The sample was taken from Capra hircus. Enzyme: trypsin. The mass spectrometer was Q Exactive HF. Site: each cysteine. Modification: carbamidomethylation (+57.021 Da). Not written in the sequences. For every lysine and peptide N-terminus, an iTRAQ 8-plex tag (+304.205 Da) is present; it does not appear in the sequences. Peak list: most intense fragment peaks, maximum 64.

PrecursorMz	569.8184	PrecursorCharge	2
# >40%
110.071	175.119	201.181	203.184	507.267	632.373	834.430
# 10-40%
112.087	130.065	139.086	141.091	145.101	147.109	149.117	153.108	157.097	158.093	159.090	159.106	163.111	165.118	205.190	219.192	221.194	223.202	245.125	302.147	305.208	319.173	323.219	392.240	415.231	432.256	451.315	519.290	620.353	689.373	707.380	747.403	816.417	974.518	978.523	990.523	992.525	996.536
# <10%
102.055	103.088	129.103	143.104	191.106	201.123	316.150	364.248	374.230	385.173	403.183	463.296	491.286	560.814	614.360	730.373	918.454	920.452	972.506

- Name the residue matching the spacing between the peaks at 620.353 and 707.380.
  A difference of 87.027 is observed; it matches serine (S), residue mass 87.032.

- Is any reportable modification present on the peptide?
  None.

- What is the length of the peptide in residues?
  A total of 8 residues.

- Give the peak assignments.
  175.119 y1
319.173 y3
432.256 y4
519.290 y5
632.373 y6
747.403 y7
392.240 b1
507.267 b2
620.353 b3
707.380 b4
158.093 y1-NH3
245.125 y2-NH3
302.147 y3-NH3
415.231 y4-NH3
614.360 y6-H2O
730.373 y7-NH3
689.373 b4-H2O
364.248 a1
560.814 parent-H2O 2+
316.150 internal DLS
112.087 imm(R-NH3)

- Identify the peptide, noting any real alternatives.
  SDLSLGSR
Estimated confidence: secure
Could also be: none found

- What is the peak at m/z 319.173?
  What appears at m/z 319.173 is y3, namely the last 3 residues (GSR), charge 1+.

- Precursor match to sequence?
  The theoretical m/z is 569.8221, which gives an error of -6.5 ppm.